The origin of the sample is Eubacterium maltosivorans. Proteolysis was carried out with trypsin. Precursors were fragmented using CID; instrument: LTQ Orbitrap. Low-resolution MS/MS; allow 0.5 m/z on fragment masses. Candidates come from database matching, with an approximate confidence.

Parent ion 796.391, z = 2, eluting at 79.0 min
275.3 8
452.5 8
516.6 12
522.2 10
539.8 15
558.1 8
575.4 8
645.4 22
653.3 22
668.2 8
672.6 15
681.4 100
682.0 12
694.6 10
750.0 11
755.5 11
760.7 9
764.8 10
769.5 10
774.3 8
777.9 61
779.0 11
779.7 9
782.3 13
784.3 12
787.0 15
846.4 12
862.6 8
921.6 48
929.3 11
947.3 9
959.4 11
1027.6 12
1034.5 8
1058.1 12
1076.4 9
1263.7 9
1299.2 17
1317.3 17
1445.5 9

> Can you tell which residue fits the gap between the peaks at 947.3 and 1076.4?
For a gap of 129.1, the match is glutamate (E), with residue mass 129.0.

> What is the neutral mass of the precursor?
That works out to 1590.767 Da: (m/z − 1.00728) × 2.

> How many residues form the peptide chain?
The peptide has 13 residues.

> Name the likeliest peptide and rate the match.
ETPTELEFEQIQK (confidence 99%)

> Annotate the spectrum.
- 275.3: y2
- 452.5: y7-H2O 2+
- 558.1: b5
- 645.4: y5
- 653.3: b6-H2O
- 672.6: y11-H2O 2+
- 681.4: y11 2+
- 774.3: y6-H2O
- 782.3: b7-H2O
- 921.6: y7
- 947.3: b8
- 1034.5: y8
- 1076.4: b9

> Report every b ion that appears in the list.
b5, b8 and b9.

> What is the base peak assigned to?
Identity of m/z 681.4: y11 2+ - the last 11 residues (PTELEFEQIQK), charge 2+.

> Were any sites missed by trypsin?
No missed cleavages.

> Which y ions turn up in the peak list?
y2, y5, y7, y8 and y11.